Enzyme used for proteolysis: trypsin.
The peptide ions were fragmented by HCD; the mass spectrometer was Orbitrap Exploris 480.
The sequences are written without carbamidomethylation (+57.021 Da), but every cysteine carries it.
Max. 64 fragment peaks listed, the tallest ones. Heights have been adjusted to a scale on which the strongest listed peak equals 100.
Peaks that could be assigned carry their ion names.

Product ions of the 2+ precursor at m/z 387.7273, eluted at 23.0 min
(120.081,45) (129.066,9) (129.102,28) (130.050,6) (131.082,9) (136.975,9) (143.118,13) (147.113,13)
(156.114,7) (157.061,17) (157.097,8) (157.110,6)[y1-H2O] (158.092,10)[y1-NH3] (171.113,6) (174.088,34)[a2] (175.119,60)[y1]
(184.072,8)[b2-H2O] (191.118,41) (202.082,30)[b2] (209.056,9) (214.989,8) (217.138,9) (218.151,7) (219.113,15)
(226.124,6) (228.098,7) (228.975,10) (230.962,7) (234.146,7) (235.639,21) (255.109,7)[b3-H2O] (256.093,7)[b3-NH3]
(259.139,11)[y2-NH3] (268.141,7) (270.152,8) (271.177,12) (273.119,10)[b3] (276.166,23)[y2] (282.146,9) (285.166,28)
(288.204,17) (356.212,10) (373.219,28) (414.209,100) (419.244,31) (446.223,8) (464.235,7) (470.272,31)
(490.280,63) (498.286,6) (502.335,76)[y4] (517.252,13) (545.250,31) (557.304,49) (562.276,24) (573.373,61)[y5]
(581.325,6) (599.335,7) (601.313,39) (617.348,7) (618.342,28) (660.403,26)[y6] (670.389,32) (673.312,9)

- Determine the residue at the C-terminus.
  It is arginine (R).

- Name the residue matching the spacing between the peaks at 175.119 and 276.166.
  With a residue mass of 101.048, threonine (T) matches the gap of 101.047.

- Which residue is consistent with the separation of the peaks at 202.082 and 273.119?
  A difference of 71.037 is observed; it matches alanine (A), residue mass 71.037.

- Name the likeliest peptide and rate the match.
  NSALLTR
Confidence: strong, 95%
Looks chimeric with: RQEMQAMIR (3+, m/z 388.20): 285.166 is b2, 288.204 is y2, 414.209 is b3, 419.244 is y3, 490.280 is y4, 545.250 is b4, 618.342 is y5, 673.312 is b5